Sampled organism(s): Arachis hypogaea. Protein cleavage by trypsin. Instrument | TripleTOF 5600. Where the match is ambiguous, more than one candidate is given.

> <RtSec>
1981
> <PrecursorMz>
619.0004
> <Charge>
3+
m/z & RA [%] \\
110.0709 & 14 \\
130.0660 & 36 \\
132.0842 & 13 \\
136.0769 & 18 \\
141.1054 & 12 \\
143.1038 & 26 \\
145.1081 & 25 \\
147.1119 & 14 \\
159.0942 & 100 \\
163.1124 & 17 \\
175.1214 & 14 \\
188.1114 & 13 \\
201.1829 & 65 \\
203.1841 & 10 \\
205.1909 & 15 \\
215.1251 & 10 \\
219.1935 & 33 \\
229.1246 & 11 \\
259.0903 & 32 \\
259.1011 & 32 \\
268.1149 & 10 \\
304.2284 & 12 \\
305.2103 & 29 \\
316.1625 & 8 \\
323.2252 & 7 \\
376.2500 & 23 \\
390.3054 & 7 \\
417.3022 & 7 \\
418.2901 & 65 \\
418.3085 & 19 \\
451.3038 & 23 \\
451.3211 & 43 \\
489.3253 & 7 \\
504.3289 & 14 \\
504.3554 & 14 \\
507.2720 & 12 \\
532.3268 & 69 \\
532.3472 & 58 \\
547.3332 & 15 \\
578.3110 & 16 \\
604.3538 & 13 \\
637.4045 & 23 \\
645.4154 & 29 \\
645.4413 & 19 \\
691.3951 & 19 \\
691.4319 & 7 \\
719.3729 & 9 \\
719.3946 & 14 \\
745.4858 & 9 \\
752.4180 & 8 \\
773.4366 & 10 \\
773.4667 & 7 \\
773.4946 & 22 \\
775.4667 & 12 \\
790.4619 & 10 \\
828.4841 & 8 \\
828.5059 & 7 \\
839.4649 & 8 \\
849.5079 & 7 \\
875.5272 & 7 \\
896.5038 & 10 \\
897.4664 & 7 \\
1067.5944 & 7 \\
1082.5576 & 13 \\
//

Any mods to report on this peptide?
Yes, the peptide bears an iTRAQ 8-plex tag on the N-terminus and an iTRAQ 8-plex tag on K10.

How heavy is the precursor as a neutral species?
1853.979 Da. Working: subtract the proton mass 1.00728 from the m/z, then multiply by 3.

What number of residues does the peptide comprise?
10 amino acid residues.

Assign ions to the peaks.
y1 +K(itraq8) = 451.3211, y2 +W = 637.4045, y3 +D = 752.4180, y4 +S = 839.4649, y6 +WG = 1082.5576, y9^2 +NIQ = 719.3729, b1 +(itraq8)-L = 418.2901, b2 +N = 532.3472, b3 +I = 645.4154, b4 +Q = 773.4946, a1 = 390.3054, a4 = 745.4858, immonium W = 159.0942

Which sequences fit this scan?
- (itraq8)-LNIQWGSDWK(itraq8) 99%

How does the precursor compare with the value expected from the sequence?
Using the theoretical m/z of 619.0156, one obtains an error of -24.5 ppm.

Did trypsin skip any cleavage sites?
None present.

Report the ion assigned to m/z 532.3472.
Ion b2 is the peak at m/z 532.3472: the first 2 residues (LN), charge 1+.

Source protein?
Nudix hydrolase 26 (DS421_19g662460, A0A6B9VE69), residues 127 to 136 (shared; other genes: 2).